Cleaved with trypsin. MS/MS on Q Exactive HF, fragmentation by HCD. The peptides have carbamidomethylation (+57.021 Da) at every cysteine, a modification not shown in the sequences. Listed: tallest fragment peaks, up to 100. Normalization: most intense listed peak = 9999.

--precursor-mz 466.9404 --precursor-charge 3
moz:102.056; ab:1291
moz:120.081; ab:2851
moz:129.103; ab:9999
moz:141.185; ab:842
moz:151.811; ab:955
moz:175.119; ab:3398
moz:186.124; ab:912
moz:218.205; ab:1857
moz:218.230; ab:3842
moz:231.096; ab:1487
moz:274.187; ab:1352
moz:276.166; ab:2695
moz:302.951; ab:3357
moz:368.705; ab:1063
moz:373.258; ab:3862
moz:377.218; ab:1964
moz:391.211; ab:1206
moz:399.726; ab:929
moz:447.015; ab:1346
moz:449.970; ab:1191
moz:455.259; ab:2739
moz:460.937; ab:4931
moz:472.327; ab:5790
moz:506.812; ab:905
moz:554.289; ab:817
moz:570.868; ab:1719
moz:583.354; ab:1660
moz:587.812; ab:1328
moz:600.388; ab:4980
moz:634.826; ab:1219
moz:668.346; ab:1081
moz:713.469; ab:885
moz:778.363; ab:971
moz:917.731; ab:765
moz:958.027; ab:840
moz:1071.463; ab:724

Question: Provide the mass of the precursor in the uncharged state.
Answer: Using (m/z − 1.00728) × 3, the mass is 1397.799 Da.

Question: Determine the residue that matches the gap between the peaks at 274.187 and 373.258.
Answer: Measured gap 99.071 versus residue mass 99.068: a match to valine (V).

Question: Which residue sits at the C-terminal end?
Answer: That is arginine (R).

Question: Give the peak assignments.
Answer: 472.327 -> y4; 600.388 -> y5; 460.937 -> precursor-H2O(3+); 373.258 -> y3; 175.119 -> y1; 570.868 -> y10(2+); 583.354 -> y5-NH3; 231.096 -> a2; 274.187 -> y2; 102.056 -> a1; 391.211 -> b7-H2O(2+); 668.346 -> b6-H2O; 186.124 -> KG internal; 506.812 -> y9(2+); 713.469 -> y6; 554.289 -> b5-H2O

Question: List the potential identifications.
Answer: EEKGKNIQVVVR (confidence 99%)

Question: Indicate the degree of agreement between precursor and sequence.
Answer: The calculated m/z equals 466.9403; accordingly, the error equals +0.2 ppm.